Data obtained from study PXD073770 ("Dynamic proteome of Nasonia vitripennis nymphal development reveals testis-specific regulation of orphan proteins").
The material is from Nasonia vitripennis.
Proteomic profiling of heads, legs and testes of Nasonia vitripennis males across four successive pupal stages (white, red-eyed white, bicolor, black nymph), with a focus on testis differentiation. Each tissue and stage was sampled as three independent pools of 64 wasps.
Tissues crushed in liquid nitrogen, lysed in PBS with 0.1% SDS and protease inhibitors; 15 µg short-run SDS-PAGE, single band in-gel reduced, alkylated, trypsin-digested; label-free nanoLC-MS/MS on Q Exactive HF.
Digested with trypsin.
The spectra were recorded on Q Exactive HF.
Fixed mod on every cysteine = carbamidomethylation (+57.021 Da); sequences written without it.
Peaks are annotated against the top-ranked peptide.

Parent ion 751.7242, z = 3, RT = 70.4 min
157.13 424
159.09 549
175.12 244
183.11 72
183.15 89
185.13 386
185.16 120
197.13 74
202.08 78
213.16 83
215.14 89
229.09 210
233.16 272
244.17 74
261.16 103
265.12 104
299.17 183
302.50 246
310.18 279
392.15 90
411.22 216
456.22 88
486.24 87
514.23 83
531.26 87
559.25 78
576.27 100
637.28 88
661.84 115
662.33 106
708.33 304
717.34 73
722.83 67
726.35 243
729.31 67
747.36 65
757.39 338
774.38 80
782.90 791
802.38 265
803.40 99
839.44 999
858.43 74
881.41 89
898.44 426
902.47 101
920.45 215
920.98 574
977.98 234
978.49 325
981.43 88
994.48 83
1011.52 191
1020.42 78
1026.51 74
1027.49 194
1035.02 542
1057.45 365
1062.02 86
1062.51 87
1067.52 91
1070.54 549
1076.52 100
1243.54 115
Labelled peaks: 157.13 (a2), 185.13 (b2), 229.09 (internal-NN), 265.12 (internal-TY), 299.17 (b3), 310.18 (y2), 392.15 (internal-NNY), 411.22 (y3), 559.25 (b5-NH3), 576.27 (b5), 661.84 (y11 2+), 717.34 (y12-H2O 2+), 726.35 (y12 2+), 774.38 (y13-NH3 2+), 782.90 (y13 2+), 839.44 (y14 2+), 920.45 (y8-H2O), 920.98 (y15 2+), 977.98 (y16 2+), 978.49 (y16 2+ iso1), 1026.51 (y17-NH3 2+), 1035.02 (y17 2+), 1062.02 (y18-NH3 2+), 1070.54 (y18 2+)
Candidate sequences:
1. LANNYILEIRDEANNVTYK (high, 99%)
PTMs: none
Precursor error: +3.1 ppm
Matched intensity: 54%
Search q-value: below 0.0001